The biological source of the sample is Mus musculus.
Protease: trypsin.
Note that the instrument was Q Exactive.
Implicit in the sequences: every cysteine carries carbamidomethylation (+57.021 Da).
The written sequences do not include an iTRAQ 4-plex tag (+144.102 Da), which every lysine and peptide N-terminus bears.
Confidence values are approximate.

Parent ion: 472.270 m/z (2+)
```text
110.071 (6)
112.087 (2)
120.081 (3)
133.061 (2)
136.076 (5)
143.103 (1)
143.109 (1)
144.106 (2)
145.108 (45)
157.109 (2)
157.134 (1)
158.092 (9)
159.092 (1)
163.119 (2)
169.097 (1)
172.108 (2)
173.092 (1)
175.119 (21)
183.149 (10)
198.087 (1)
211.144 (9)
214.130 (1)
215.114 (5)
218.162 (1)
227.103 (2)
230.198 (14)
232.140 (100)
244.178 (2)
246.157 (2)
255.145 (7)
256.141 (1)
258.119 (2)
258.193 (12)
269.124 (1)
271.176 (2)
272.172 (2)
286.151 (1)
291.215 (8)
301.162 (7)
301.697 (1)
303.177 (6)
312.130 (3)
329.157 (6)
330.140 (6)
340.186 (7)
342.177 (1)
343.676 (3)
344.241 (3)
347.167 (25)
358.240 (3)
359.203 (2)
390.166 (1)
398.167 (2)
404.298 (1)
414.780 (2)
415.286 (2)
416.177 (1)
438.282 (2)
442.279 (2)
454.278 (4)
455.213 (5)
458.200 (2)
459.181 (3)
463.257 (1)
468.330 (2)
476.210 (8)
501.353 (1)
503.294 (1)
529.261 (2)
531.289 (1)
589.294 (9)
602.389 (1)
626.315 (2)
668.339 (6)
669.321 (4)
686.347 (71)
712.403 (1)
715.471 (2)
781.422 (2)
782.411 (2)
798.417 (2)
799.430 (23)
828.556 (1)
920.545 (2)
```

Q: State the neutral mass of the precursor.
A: The expression (m/z − 1.00728) × 2 evaluates to 942.525 Da.

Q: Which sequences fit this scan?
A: LPLEN(deam)GR
P(correct): 0.99

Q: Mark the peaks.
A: 112.087 immonium R-17, 145.108 whole tag, 157.109 y1-18, 158.092 y1-17, 175.119 y1, 183.149 int. PL-28, 211.144 int. PL, 214.130 y2-18, 215.114 y2-17, 230.198 a1, 232.140 y2, 258.193 b1, 329.157 y3-18, 330.140 y3-17, 340.186 int. PLE, 343.676 y6(2+), 347.167 y3, 455.213 int. PLEN(deam), 458.200 y4-18, 459.181 y4-17, 468.330 b3, 476.210 y4, 589.294 y5, 668.339 y6-18, 669.321 y6-17, 686.347 y6, 712.403 b5

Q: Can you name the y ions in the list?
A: y1, y2, y3, y4, y5 and y6.

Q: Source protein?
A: Glycerol-3-phosphate phosphatase (Pgp, Q8CHP8), residues 204 to 210.

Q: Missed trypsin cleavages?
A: It has none.